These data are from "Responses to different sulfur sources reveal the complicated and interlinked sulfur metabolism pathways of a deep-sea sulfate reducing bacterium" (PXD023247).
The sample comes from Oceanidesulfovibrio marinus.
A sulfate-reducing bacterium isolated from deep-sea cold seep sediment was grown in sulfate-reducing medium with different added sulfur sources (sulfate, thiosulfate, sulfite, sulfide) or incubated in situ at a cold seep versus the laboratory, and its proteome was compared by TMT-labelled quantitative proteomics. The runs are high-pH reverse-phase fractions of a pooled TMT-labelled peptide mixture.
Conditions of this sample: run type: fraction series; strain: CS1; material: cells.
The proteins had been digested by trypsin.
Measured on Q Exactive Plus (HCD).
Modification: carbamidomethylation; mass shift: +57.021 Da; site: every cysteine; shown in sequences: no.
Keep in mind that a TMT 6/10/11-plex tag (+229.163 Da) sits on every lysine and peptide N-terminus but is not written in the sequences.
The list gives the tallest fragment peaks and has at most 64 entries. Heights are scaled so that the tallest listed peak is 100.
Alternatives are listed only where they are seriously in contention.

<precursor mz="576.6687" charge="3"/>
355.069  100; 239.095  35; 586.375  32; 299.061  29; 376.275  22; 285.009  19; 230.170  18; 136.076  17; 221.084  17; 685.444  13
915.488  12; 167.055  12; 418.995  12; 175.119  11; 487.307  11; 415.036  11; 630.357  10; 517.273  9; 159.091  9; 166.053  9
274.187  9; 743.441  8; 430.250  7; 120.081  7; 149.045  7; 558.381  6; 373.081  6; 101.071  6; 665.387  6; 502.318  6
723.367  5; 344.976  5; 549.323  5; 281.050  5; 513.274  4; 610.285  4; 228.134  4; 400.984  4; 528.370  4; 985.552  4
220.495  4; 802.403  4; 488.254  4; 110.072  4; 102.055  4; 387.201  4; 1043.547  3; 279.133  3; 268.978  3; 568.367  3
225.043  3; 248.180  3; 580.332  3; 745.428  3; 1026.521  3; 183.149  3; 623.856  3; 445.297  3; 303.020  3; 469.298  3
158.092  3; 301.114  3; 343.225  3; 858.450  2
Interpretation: GLSVVQGDLINEVR
ID confidence: high, 99%
Calculated monoisotopic mass: 1726.9780 Da
Bond coverage: 9 of 13
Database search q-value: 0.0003
Taxon: Oceanidesulfovibrio marinus
Measured neutral mass: 1726.984 Da
Matched peaks:
101.071 → immonium Q
102.055 → immonium E
158.092 → y_1-NH3
175.119 → y_1
230.170 → tag ion
274.187 → y_2
301.114 → internal-QGD
469.298 → b_3-H2O
487.307 → b_3
513.274 → y_9-H2O²⁺
517.273 → y_4
558.381 → a_4
568.367 → b_4-H2O
586.375 → b_4
630.357 → y_5
685.444 → b_5
743.441 → y_6
915.488 → y_8
985.552 → b_8
1026.521 → y_9-NH3
1043.547 → y_9